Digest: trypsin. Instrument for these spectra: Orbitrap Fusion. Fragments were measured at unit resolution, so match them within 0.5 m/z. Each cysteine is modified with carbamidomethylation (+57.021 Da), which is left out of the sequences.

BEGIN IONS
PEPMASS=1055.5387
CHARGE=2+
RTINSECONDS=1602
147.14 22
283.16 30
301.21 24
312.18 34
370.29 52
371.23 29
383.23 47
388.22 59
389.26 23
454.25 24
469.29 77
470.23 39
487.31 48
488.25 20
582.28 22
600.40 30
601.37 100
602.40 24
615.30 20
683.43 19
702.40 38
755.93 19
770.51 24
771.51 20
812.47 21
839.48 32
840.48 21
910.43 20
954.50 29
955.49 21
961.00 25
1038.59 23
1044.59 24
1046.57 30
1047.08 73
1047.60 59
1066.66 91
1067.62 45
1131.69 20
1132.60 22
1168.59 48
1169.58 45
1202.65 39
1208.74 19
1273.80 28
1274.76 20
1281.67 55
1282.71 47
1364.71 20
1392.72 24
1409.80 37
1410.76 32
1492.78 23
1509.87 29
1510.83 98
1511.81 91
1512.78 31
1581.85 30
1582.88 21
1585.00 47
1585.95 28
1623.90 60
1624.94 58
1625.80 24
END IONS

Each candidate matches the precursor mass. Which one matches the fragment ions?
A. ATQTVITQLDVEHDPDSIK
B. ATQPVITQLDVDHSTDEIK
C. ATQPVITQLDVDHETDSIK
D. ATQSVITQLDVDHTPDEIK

Option D.

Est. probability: 0.99
Labelled peaks: 147.14 [y1], 389.26 [y3], 601.37 [y5], 702.40 [y6], 839.48 [y7], 954.50 [y8], 1168.59 [y10], 1281.67 [y11], 1409.80 [y12], 1510.83 [y13], 1623.90 [y14], 301.21 [b3], 388.22 [b4], 487.31 [b5], 600.40 [b6], 1509.87 [b14], 1392.72 [y12-NH3], 283.16 [b3-H2O], 370.29 [b4-H2O], 469.29 [b5-H2O], 582.28 [b6-H2O], 683.43 [b7-H2O], 812.47 [b8-NH3], 1492.78 [b14-NH3 or y13-H2O], 1046.57 [precursor-H2O^2], 488.25 [b5 iso1], 602.40 [y5 iso1], 840.48 [y7 iso1], 955.49 [y8 iso1], 1282.71 [y11 iso1], 1410.76 [y12 iso1], 1511.81 [y13 iso1], 1624.94 [y14 iso1]